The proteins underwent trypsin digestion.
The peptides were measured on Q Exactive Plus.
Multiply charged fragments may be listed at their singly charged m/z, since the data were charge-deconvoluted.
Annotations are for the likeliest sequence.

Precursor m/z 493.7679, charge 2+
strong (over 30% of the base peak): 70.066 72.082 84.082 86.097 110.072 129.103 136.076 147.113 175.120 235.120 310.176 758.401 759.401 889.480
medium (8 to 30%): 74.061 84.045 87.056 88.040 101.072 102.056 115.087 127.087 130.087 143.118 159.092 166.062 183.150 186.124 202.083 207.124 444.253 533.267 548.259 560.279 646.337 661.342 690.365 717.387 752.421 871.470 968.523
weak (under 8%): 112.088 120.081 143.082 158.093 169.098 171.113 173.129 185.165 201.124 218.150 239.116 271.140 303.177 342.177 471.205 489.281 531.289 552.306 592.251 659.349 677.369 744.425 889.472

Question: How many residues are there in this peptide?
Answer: 8 amino acid residues.

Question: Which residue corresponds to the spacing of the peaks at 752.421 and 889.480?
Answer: The residue matching the gap of 137.059 is histidine (H), residue mass 137.059.

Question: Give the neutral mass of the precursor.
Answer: The neutral mass is 985.521 Da, from (m/z − 1.00728) × 2.

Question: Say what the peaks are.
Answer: {"147.113": "y1", "310.176": "y2", "552.306": "y4", "752.421": "y6", "889.480": "y7", "235.120": "b2", "677.369": "b6", "129.103": "y1-H2O", "130.087": "y1-NH3", "871.470": "y7-H2O", "659.349": "b6-H2O", "207.124": "a2", "173.129": "int TV-CO", "201.124": "int TV", "239.116": "int HT", "70.066": "imm. P", "72.082": "imm. V", "74.061": "imm. T", "84.045": "imm. E-H2O", "84.082": "imm. K-NH3", "86.097": "imm. L/I", "102.056": "imm. E", "110.072": "imm. H", "136.076": "imm. Y"}

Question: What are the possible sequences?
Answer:
- PHTVLEYK (0.98)